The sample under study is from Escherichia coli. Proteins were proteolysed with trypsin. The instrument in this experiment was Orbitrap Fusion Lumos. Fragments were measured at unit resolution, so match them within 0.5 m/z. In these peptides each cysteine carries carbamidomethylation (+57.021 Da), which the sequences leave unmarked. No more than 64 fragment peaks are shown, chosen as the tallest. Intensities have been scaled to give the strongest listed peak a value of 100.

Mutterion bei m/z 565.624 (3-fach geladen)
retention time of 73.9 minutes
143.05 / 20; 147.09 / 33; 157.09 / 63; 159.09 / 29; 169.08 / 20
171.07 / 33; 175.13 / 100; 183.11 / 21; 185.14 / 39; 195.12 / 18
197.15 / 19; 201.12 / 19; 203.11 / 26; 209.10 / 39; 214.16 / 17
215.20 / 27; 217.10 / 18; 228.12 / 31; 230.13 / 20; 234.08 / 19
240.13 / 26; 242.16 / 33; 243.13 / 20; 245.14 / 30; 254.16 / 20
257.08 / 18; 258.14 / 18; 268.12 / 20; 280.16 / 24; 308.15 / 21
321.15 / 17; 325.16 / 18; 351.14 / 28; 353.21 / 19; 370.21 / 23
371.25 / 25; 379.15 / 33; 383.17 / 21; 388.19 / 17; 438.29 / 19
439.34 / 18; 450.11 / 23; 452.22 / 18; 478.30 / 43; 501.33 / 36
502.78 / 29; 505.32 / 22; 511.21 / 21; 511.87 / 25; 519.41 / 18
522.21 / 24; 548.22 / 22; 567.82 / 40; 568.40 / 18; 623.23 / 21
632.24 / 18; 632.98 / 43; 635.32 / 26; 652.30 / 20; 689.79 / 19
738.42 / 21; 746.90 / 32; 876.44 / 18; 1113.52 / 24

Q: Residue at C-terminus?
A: Residue: arginine (R).

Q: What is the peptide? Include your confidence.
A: SDNDELQQIAHLRR
Est. probability: 99%
Also possible: none

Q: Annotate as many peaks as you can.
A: y1 at 175.13; y5 at 652.30; y8^2+ at 511.21; y9^2+ at 567.82; y9^3+ at 379.15; y10^2+ at 632.24; y11^2+ at 689.79; y12^2+ at 746.90; b2 at 203.11; b9^2+ at 522.21; y1-H2O at 157.09; y5-NH3 at 635.32; b2-H2O at 185.14

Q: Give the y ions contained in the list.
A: y1, y5, y8, y9, y10, y11 and y12.